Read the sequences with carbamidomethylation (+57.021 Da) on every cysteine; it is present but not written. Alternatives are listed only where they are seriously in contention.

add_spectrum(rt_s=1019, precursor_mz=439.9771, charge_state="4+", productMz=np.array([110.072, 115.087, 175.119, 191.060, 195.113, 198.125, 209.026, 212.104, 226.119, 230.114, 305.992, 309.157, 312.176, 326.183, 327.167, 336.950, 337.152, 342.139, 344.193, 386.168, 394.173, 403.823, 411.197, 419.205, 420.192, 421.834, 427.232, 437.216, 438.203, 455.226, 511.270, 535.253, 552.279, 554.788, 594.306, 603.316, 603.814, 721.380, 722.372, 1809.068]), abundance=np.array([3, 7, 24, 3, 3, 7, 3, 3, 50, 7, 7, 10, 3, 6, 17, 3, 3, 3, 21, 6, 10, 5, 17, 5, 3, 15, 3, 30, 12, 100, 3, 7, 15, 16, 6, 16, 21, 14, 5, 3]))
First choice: PQTQPPSGSRPPSQHR (99%)
Calculated monoisotopic mass: 1755.8765 Da
Matched intensity: 75%
From protein: Protein FAM161B (FAM161B, Q96MY7)
Location: 145-160
Neutral mass: 1755.879 Da
Explained peaks: 110.07 -> immonium H; 175.12 -> y1; 195.11 -> int(PP); 198.13 -> a2; 212.10 -> int(QT-H2O); 226.12 -> b2; 230.11 -> int(QT); 309.16 -> b3-H2O; 312.18 -> y2; 327.17 -> b3; 427.23 -> a4; 437.22 -> b4-H2O; 438.20 -> b4-NH3; 455.23 -> b4; 511.27 -> y9++; 535.25 -> b5-NH3; 552.28 -> b5; 554.79 -> y10++; 594.31 -> y11-H2O++; 603.32 -> y11++; 603.81 -> y11++ 13C; 721.38 -> y6

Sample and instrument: The specimen is from Homo sapiens. Protease for the digest: trypsin. Fragmentation used: HCD.